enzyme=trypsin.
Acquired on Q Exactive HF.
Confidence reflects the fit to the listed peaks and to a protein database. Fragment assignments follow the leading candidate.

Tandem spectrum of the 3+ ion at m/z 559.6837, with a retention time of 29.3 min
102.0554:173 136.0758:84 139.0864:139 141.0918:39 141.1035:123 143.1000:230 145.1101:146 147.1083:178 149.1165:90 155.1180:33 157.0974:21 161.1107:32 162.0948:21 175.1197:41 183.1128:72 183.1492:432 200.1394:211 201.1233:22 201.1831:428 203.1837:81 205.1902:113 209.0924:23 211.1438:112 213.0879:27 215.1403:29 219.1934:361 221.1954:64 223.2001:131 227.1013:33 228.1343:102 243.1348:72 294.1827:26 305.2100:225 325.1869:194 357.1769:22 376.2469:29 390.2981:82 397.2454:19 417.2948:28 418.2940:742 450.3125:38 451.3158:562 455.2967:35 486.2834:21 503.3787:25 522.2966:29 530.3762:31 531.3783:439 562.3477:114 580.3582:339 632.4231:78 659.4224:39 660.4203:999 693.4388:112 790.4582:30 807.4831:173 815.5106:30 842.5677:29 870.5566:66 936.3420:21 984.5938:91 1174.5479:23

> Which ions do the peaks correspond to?
451.32 y1, 580.36 y2, 693.44 y3, 807.48 y4, 418.29 b1, 531.38 b2, 660.42 b3, 870.56 b5, 984.59 b6, 562.35 y2-H2O, 790.46 y4-NH3, 390.30 a1, 503.38 a2, 632.42 a3, 183.15 int(PI-CO), 200.14 int(IN-CO), 209.09 int(EP-H2O), 211.14 int(PI), 227.10 int(EP), 228.13 int(IN), 243.13 int(IE), 325.19 int(PIN), 357.18 int(NLE), 102.06 imm(E), 305.21 cleaved tag

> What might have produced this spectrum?
[iTRAQ8plex]-LIEPINLEK[iTRAQ8plex]
Match probability: 0.99
Lower-ranked matches: nothing close